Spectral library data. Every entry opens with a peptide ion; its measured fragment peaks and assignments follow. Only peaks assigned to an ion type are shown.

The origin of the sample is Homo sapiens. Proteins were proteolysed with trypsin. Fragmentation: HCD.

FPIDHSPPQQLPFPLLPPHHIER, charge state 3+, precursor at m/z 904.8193
<peaks>
101.072 = 0.18 = immonium Q
110.072 = 0.39 = immonium H
120.081 = 0.23 = immonium F
175.119 = 0.13 = y1
183.149 = 0.24 = internal PI-28
195.113 = 0.09 = internal PP
211.144 = 0.33 = internal PI
217.134 = 0.25 = a2
226.119 = 0.11 = internal PQ
245.129 = 0.15 = b2
324.229 = 0.08 = internal PLL
342.180 = 0.07 = internal PFP
346.184 = 0.08 = y5^2
358.214 = 0.08 = b3
394.712 = 0.10 = y6^2
443.238 = 0.33 = y7^2
451.230 = 0.12 = internal PPQQ
455.264 = 0.11 = internal LPFP
554.307 = 0.05 = y4
564.312 = 0.11 = internal PPQQL
574.282 = 0.14 = b10^2
604.852 = 0.09 = y10^2
630.819 = 0.08 = b11^2
691.363 = 0.08 = y5
697.331 = 0.13 = b6
788.412 = 0.19 = y6
794.377 = 0.08 = b7
868.446 = 0.10 = y7-17
885.470 = 1.00 = y7
998.551 = 0.10 = y8
1019.492 = 0.11 = b9
1111.632 = 0.07 = y9
1147.549 = 0.10 = b10
1208.693 = 0.40 = y10
1260.632 = 0.12 = b11
1452.807 = 0.35 = y12
</peaks>
Assignment confidence: 0.99

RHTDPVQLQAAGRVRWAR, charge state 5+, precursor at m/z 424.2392
<peaks>
110.072 = 0.04 = immonium H
112.088 = 0.04 = immonium R-17
147.588 = 0.10 = b2^2
157.109 = 0.03 = y1-18
169.134 = 0.23 = internal PV-28
175.122 = 0.04 = y1
189.106 = 0.06 = b3-18^2
197.130 = 0.12 = internal PV
198.112 = 0.09 = b3^2
214.156 = 0.05 = internal QL-28
242.151 = 0.03 = internal QL
246.620 = 0.19 = b4-18^2
255.626 = 0.74 = b4^2
277.144 = 0.04 = b2-17
294.169 = 0.21 = b2
304.153 = 0.19 = b5^2
325.189 = 0.05 = internal PVQ
390.894 = 0.10 = y10^3
395.215 = 0.04 = b3
417.718 = 0.03 = b7^2
420.640 = 0.04 = precursor-18^5
420.838 = 0.04 = precursor-17^5
421.039 = 0.03 = precursor-17^5 iso1
428.589 = 0.28 = y11^3
442.259 = 0.04 = y7-17^2
471.275 = 1.00 = y12^3
477.776 = 0.07 = y8-17^2
492.231 = 0.06 = b4-18
504.298 = 0.31 = y13^3
510.245 = 0.70 = b4
513.294 = 0.14 = y9-17^2
521.807 = 0.12 = y9^2
536.649 = 0.90 = y14^3
574.992 = 0.05 = y15^3
577.325 = 0.12 = y10-17^2
585.838 = 0.16 = y10^2
607.298 = 0.18 = b5
633.867 = 0.07 = y11-17^2
642.380 = 0.12 = y11^2
697.896 = 0.13 = y12-17^2
706.407 = 0.18 = y12^2
747.434 = 0.03 = y13-17^2
747.932 = 0.03 = y13-17^2 iso1
755.942 = 0.06 = y13^2
</peaks>
Assignment confidence: 0.99

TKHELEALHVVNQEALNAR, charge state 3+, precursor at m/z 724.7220
<peaks>
101.071 = 0.09 = immonium Q
110.071 = 1.00 = immonium H
175.119 = 0.19 = y1
212.139 = 0.07 = b2-18
230.150 = 0.23 = b2
267.108 = 0.20 = internal HE
349.196 = 0.06 = b3-18
496.253 = 0.06 = b4
507.773 = 0.07 = y9^2
530.281 = 0.60 = b9^2
544.322 = 0.30 = y5
579.814 = 0.27 = b10^2
625.829 = 0.16 = y11^2
629.353 = 0.09 = b11^2
648.341 = 0.49 = y17^3
673.362 = 0.23 = y6
719.047 = 0.06 = precursor-17^3
801.416 = 0.17 = y7
838.952 = 0.22 = y15^2
903.462 = 0.17 = y16^2
915.461 = 0.71 = y8
922.505 = 0.24 = b8
972.004 = 0.46 = y17^2
1014.534 = 0.88 = y9
1113.596 = 0.37 = y10
1250.651 = 0.19 = y11
</peaks>
Assignment confidence: 0.99